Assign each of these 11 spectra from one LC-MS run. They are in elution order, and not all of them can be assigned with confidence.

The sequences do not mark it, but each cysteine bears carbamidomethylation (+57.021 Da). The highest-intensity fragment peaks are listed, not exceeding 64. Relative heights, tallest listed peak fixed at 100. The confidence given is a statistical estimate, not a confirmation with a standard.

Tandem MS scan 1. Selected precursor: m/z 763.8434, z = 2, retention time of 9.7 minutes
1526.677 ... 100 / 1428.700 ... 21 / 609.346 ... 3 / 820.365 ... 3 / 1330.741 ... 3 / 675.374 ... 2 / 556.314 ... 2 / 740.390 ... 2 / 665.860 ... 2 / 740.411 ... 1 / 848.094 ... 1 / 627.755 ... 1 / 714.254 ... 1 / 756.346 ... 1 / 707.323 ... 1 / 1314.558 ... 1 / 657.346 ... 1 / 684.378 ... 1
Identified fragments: 556.314 y5, 820.365 y7, 707.323 b6, 609.346 b6-H3PO4, 1526.677 precursor
Best hit: GRPSKT[+79.9663]PS[+79.9663]PSQPK
Certainty: 0.30
Other candidates: GRPS[+79.9663]KTPS[+79.9663]PSQPK (0.25)
The site of the modification is ambiguous.

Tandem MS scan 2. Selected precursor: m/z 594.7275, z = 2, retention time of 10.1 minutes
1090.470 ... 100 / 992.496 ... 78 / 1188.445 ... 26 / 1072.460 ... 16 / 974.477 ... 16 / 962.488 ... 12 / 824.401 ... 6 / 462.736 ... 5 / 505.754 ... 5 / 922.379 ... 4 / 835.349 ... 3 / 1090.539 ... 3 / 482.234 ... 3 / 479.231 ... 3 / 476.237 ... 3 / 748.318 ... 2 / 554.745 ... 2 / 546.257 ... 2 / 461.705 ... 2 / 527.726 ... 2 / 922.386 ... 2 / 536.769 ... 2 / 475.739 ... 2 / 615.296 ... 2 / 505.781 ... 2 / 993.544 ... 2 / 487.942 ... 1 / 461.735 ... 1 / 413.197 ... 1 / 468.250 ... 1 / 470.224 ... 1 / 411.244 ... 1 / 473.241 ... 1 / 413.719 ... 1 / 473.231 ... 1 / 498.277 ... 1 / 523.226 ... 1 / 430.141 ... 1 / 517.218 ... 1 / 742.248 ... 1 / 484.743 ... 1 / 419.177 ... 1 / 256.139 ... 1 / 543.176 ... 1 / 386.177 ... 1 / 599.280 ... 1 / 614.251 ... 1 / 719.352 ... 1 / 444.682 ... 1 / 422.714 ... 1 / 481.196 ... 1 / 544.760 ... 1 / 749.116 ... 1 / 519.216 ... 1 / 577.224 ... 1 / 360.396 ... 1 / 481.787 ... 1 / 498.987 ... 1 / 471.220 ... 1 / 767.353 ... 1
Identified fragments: 748.318 y5, 835.349 y6, 922.379 y7, 824.401 y7-H3PO4, 1188.445 precursor
Best hit: S[+79.9663]VSSSS[+79.9663]YRR
Certainty: 0.40
Other candidates: S[+79.9663]VSSS[+79.9663]SYRR (0.30); S[+79.9663]VSSSSY[+79.9663]RR (0.10); S[+79.9663]VSS[+79.9663]SSYRR (0.05)
The site of the modification is ambiguous.
Protein match: Vimentin (VIM, P08670)

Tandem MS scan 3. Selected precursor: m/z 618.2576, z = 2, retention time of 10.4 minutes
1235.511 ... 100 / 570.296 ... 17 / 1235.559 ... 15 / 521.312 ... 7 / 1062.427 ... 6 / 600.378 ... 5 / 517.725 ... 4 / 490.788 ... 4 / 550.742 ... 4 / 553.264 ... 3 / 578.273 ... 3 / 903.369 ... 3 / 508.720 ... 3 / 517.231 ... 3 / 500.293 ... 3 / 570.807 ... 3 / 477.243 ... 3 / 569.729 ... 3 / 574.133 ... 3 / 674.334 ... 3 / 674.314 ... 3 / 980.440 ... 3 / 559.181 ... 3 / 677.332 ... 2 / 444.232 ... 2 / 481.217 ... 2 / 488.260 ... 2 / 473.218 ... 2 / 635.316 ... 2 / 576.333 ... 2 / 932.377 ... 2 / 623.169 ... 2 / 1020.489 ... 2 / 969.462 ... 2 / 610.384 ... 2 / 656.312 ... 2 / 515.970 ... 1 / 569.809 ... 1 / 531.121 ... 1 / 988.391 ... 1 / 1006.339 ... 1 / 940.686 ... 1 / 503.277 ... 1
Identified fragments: 503.277 y4, 677.332 y6, 517.231 y8(2+), 559.181 b4, 508.720 y8-NH3(2+), 1235.511 precursor
Best hit: SDLY[+79.9663]SSGRDR
Certainty: 0.70
Other candidates: S[+79.9663]DLYSSGRDR (0.20)
The site of the modification is ambiguous.
Protein match: RNA-binding motif protein, X chromosome (RBMX, P38159)

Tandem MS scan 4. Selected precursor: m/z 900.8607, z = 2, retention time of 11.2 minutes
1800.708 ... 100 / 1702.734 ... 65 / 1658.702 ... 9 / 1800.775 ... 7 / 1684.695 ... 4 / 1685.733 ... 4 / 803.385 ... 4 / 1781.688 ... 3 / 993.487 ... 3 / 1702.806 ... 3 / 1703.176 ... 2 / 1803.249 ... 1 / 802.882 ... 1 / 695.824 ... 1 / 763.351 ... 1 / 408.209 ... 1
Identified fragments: 408.209 y4, 993.487 y11, 1800.708 precursor
Best hit: TS[+79.9663]RDTS[+79.9663]PSSGSAVSSSK
Certainty: 0.20
Other candidates: TSRDT[+79.9663]S[+79.9663]PSSGSAVSSSK (0.15); T[+79.9663]SRDTS[+79.9663]PSSGSAVSSSK (0.10)
The site of the modification is ambiguous.

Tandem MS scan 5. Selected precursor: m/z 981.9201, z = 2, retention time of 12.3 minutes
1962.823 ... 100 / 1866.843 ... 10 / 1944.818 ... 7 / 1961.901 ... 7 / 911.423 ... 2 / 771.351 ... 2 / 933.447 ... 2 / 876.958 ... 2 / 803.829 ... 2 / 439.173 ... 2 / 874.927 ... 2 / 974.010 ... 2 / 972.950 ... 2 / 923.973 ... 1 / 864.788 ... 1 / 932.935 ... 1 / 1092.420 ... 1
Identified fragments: 439.173 y3, 803.829 y14(2+), 932.935 precursor-H3PO4(2+), 1962.823 precursor
Best hit: TPASKS[+79.9663]PSEGQTATTS[+79.9663]PR
Certainty: 0.40
Other candidates: TPASKSPS[+79.9663]EGQTATTS[+79.9663]PR (0.05)
The site of the modification is ambiguous.

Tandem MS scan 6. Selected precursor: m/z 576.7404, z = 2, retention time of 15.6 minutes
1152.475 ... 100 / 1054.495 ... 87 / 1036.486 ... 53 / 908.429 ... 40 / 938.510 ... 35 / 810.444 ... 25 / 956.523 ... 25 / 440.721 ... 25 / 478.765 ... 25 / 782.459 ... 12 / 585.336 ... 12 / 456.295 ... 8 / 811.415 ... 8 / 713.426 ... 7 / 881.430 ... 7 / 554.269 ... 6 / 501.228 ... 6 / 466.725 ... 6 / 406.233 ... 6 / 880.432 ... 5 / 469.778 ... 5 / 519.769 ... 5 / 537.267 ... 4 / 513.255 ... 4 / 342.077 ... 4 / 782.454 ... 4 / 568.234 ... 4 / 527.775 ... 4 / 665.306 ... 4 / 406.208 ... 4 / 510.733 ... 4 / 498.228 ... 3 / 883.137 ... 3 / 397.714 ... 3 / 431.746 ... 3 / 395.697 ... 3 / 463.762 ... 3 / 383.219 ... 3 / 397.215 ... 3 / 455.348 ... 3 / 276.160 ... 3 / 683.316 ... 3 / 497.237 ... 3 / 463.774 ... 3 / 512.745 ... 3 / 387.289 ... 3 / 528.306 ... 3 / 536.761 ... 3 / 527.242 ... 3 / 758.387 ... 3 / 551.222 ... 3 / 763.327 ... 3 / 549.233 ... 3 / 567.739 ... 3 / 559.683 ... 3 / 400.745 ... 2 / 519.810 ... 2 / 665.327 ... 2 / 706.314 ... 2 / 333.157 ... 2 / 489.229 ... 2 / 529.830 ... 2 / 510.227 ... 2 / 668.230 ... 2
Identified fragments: 554.269 y4, 683.316 y5, 811.415 y6, 406.208 y6(2+), 342.077 b3, 456.295 y4-H3PO4, 585.336 y5-H3PO4, 665.306 y5-H2O, 333.157 y5-H2O(2+), 713.426 y6-H3PO4, 880.432 y7-H3PO4, 440.721 y7-H3PO4(2+), 501.228 b5-H3PO4, 668.230 b6-H3PO4, 567.739 precursor-H2O(2+), 568.234 precursor-NH3(2+), 1152.475 precursor
Best hit: SSS[+79.9663]KES[+79.9663]LVR
Certainty: 0.75
Other candidates: S[+79.9663]SSKES[+79.9663]LVR (0.15); SS[+79.9663]SKES[+79.9663]LVR (0.05)
The site of the modification is ambiguous.
Protein match: Golgin subfamily A member 4 (GOLGA4, Q13439)

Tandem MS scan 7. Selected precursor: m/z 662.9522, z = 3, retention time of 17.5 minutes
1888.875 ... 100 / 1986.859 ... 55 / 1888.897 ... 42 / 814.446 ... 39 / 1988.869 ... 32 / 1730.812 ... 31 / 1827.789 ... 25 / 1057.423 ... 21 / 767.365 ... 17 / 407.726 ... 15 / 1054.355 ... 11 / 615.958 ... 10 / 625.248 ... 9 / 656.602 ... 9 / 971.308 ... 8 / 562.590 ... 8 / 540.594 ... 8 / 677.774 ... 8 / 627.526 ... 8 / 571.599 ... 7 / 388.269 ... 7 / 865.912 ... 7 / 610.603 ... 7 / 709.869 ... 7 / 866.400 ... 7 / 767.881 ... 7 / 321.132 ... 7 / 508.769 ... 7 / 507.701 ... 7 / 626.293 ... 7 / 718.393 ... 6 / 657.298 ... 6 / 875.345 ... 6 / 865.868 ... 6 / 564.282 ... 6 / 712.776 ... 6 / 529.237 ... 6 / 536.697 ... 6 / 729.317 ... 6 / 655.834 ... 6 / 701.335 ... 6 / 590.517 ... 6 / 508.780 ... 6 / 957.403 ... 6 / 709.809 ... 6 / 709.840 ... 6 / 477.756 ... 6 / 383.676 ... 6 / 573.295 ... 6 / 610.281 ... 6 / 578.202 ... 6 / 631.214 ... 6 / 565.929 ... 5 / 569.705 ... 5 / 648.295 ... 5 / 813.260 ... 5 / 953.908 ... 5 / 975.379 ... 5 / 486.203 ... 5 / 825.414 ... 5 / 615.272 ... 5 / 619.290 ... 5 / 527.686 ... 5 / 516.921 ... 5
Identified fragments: 814.446 y8, 407.726 y8(2+), 508.769 y10(2+), 573.295 y11(2+), 709.840 y13(2+), 767.365 y14(2+), 971.308 b8, 564.282 y11-H2O(2+), 701.335 y13-NH3(2+), 1730.812 y16-H3PO4, 865.912 y16-H3PO4(2+), 631.214 b6-H3PO4, 1054.355 b9-H2O, 1986.859 precursor
Best hit: SAS[+79.9663]QDCIETTPGAQEGKK
Certainty: 0.55
Other candidates: S[+79.9663]ASQDCIETTPGAQEGKK (0.35)
The site of the modification is ambiguous.
Protein match: Amyloid-beta A4 precursor protein-binding family A member 2 (APBA2, Q99767)

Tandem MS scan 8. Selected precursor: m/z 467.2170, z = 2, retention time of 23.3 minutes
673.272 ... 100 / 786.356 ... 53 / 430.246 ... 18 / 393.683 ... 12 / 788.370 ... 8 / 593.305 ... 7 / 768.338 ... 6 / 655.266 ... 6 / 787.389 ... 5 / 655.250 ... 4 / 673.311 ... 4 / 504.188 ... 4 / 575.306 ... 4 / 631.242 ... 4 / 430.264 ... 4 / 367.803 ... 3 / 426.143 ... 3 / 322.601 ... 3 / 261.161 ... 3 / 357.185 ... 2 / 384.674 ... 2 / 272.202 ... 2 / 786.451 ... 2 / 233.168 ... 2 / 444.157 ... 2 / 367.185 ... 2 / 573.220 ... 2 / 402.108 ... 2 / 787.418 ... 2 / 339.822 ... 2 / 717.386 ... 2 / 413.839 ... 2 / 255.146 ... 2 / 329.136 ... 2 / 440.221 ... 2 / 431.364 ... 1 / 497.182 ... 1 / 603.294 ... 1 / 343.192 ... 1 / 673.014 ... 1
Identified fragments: 430.246 y4, 673.272 y5, 786.356 y6, 393.683 y6(2+), 261.161 b2, 504.188 b3, 255.146 y2-NH3, 655.266 y5-H2O, 768.338 y6-H2O, 384.674 y6-H2O(2+), 573.220 b4-H2O, 233.168 a2, 402.108 internal-Y[+79.9663]SA, 426.143 internal-LY[+79.9663]S-H2O, 444.157 internal-LY[+79.9663]S
Best hit: FLY[+79.9663]SAPR
Certainty: 0.95
Precursor error: +4.0 ppm
Protein match: Protein TASOR (TASOR, Q9UK61)

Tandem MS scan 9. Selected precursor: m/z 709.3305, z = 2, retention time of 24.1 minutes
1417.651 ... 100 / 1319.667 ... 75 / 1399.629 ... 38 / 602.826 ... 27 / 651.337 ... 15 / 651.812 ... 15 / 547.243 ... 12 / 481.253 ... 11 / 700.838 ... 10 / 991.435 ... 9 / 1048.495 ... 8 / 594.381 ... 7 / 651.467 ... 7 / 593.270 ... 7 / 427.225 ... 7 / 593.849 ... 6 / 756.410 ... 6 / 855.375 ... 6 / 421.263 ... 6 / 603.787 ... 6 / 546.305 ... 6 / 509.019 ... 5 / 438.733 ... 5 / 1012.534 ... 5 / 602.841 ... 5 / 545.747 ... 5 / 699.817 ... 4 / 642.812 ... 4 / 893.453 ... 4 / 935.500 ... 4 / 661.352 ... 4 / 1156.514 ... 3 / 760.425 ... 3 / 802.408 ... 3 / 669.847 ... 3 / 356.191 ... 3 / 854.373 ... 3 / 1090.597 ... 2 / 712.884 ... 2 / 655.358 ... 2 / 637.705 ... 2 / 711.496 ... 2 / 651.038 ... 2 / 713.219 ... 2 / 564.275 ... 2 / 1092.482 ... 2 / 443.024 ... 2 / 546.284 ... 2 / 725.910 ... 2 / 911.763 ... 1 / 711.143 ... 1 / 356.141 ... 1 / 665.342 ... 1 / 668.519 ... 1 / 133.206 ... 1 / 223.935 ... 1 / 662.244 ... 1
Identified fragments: 854.373 y7, 991.435 y8, 1092.482 y9, 651.812 y11(2+), 564.275 b5, 655.358 y6-H3PO4, 893.453 y8-H3PO4, 602.826 y11-H3PO4(2+), 642.812 y11-H2O(2+), 1048.495 b10-H3PO4, 1417.651 precursor
Best hit: DPLTHTS[+79.9663]NSLPR
Certainty: 0.50
Other candidates: DPLTHTSNS[+79.9663]LPR (0.35); DPLTHT[+79.9663]SNSLPR (0.15)
The site of the modification is ambiguous.
Protein match: Spastin (SPAST, Q9UBP0)

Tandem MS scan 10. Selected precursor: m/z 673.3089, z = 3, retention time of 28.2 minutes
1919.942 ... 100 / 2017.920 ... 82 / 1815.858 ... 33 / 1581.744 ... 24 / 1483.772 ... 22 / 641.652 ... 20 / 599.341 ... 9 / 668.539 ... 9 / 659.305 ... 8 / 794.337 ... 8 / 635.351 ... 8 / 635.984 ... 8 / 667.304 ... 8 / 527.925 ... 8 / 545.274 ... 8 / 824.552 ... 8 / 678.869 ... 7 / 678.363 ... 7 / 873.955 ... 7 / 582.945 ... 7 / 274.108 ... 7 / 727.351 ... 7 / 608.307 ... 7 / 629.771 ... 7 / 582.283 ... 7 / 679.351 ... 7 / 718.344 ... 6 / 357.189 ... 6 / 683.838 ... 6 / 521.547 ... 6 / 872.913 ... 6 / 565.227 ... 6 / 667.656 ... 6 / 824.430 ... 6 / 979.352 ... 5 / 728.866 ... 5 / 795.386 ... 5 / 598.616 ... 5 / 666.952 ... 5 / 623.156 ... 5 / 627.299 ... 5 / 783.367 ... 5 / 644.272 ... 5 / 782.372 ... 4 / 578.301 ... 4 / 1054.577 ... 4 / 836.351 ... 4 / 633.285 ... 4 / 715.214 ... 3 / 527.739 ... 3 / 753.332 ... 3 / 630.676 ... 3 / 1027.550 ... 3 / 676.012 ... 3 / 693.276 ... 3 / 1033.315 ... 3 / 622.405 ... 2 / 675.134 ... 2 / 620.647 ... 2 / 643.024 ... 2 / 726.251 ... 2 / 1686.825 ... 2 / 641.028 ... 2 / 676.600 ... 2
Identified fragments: 627.299 y10(2+), 683.838 y11(2+), 727.351 y12(2+), 1581.744 y13, 872.913 y14(2+), 582.283 y14(3+), 1815.858 y15, 274.108 b3, 565.227 b5, 578.301 y10-H3PO4(2+), 678.363 y12-H3PO4(2+), 718.344 y12-H2O(2+), 1483.772 y13-H3PO4, 782.372 y13-H2O(2+), 667.304 precursor-H2O(3+), 2017.920 precursor, 678.869 y12-H3PO4(2+) iso1
Best hit: DSAYQSITHYRPVS[+79.9663]ASR
Certainty: 0.35
Other candidates: DSAYQSITHYRPVSAS[+79.9663]R (0.25); DSAYQSIT[+79.9663]HYRPVSASR (0.20); DSAYQSITHY[+79.9663]RPVSASR (0.05)
The site of the modification is ambiguous.
Protein match: Emerin (EMD, P50402)

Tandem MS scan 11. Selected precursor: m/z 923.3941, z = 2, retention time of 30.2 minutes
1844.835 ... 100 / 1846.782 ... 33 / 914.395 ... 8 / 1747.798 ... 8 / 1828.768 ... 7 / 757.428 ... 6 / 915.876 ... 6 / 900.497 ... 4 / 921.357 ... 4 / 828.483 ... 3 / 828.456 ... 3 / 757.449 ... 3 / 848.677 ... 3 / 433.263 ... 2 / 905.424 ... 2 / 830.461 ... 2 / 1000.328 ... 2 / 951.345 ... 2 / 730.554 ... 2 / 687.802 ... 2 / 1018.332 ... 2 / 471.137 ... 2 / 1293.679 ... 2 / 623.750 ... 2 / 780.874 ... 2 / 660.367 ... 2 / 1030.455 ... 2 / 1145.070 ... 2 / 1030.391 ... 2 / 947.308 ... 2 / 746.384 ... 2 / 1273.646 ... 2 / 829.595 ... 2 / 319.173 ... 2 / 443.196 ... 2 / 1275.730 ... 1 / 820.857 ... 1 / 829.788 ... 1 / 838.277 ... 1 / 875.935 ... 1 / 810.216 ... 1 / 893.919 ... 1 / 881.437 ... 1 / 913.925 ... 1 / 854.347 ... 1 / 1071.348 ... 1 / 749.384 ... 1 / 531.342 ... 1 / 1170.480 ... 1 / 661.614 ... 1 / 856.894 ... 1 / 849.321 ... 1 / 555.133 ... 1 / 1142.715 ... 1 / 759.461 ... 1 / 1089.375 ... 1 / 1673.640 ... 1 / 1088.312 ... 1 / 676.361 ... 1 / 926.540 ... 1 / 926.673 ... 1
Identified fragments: 319.173 y3, 660.367 y6, 757.428 y7, 828.456 y8, 1273.646 y12, 947.308 b8, 1018.332 b9, 1089.375 b10, 820.857 y15-NH3(2+), 555.133 b5-H2O, 849.321 b8-H3PO4, 1000.328 b9-H2O, 1071.348 b10-H2O, 914.395 precursor-H2O(2+)
Best hit: TSCGS[+79.9663]PNYAAPEVISGR
Certainty: 0.60
Other candidates: TS[+79.9663]CGSPNYAAPEVISGR (0.15); T[+79.9663]SCGSPNYAAPEVISGR (0.05)
The site of the modification is ambiguous.

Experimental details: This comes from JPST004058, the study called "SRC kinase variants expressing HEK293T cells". Species sampled: Homo sapiens. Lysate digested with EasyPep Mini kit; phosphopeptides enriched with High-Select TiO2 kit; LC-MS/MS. Experimental condition: strain: HEK293T; material: cell lysate; extract: TiO2 phosphopeptide enrichment. Digestion enzyme: trypsin.